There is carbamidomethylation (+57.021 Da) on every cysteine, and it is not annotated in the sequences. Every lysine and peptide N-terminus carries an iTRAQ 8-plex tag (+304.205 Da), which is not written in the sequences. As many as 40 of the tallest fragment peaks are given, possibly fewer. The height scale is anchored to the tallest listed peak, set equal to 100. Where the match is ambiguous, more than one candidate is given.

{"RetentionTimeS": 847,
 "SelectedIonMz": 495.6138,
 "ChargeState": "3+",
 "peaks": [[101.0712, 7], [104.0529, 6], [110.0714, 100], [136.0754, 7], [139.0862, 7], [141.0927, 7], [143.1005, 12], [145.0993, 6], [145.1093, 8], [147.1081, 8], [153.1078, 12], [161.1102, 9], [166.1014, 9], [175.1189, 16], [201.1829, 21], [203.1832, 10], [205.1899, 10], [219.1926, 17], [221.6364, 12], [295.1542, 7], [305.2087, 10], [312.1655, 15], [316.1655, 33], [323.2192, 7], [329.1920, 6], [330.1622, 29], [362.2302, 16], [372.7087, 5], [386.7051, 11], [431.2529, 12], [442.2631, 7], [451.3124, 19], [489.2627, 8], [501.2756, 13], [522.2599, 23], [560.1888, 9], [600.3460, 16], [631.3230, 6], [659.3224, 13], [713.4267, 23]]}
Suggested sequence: GCHLLVATPGR, probability 99%
Monoisotopic mass: 1483.8236 Da; Mass error: -2.7 ppm; Explained intensity: 52%; Bonds covered: 8 of 10; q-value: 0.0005; Order not shown by the fragments: A7-T8, P9-G10
Assigned peaks:
m/z 110.0714: immonium H
m/z 330.1622: b3 2+
m/z 713.4267: y7
m/z 522.2599: b2
m/z 175.1189: y1
m/z 362.2302: b1
m/z 600.3460: y6
m/z 312.1655: y3-NH3
m/z 501.2756: y5
m/z 659.3224: b3
m/z 386.7051: b4 2+
m/z 305.2087: whole tag
m/z 631.3230: a3
m/z 329.1920: y3

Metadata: Enzyme: trypsin. What were the spectra measured on? Q Exactive.